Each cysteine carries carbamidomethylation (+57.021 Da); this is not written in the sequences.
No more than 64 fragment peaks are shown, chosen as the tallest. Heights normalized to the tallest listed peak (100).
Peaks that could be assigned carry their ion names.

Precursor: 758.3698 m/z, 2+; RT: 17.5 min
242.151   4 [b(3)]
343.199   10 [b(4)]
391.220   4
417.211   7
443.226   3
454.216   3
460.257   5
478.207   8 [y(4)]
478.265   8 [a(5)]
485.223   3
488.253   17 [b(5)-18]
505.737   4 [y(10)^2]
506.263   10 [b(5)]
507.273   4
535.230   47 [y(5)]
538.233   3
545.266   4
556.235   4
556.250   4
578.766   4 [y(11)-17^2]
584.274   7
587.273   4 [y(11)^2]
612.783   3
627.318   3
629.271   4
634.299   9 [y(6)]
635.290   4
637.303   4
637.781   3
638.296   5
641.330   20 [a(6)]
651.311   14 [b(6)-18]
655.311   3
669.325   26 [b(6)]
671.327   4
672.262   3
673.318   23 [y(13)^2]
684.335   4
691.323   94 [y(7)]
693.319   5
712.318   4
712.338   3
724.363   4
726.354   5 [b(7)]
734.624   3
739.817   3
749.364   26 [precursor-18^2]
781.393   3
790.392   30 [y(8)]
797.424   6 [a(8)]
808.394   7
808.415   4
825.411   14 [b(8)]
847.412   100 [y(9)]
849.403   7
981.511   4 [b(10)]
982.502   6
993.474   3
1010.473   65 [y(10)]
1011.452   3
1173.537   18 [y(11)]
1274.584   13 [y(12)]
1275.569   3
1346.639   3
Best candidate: GIATYYGVGVGNCGK, high, 99%
Mods: only the fixed ones; Precursor error: +4.1 ppm; Share of listed intensity explained: 80%; Measured neutral mass: 1514.725 Da; Residues the ladder does not order: G1-I2, N12-K15

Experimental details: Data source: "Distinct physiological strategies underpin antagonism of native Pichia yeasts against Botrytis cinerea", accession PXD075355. Organisms in this study: Pichia kudriavzevii and Pichia kluyveri. Experimental condition: material: cells from culture; treatment: mono-culture. Protease for the digest: trypsin. Mass spectrometer: timsTOF Pro.